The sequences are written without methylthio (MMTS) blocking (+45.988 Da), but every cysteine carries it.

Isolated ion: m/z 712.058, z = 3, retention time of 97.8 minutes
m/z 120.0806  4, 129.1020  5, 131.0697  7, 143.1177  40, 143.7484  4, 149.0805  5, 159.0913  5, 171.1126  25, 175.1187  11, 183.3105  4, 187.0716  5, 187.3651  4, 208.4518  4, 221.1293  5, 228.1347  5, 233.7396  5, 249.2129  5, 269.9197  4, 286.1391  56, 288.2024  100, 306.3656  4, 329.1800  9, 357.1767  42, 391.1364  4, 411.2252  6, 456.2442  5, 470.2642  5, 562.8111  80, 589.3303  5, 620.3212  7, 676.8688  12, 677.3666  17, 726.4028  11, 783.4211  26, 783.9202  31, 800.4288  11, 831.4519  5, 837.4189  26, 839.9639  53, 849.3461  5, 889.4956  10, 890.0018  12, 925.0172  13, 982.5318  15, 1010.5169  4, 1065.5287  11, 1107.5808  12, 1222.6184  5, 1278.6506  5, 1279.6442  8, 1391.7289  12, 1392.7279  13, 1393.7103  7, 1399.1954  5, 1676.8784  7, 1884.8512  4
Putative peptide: AVDAVLNVIDPARPNSVDLR
Estimated probability: 99%
Elemental formula: C92H156N28O30
Intensity explained: 77%
Bond coverage: 13 of 19
Measured neutral mass: 2133.152 Da
Order not shown by the fragments: A1-V2, P11-R13, P14-N15, S16-D18
Fragment ions:
mz,ion
143.1177,a2+
171.1126,b2+
175.1187,y1+
187.0716,internal DA
228.1347,internal LN
286.1391,b3+
288.2024,y2+
329.1800,a4+
357.1767,b4+
456.2442,b5+
562.8111,y10++
589.3303,y5+
620.3212,y11++
676.8688,y12++
677.3666,y12++ 13C
726.4028,y13++
783.4211,y14++
783.9202,y14++ 13C
800.4288,y7+
831.4519,y15-NH3++
839.9639,y15++
889.4956,y16++
890.0018,y16++ 13C
925.0172,y17++
982.5318,y18++
1107.5808,y10-NH3+
1222.6184,y11-NH3+

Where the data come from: The sample analysed here came from Marchantia polymorpha. Digestion of the proteins employed trypsin. MS instrument: Orbitrap Exploris 480 | fragmentation: HCD.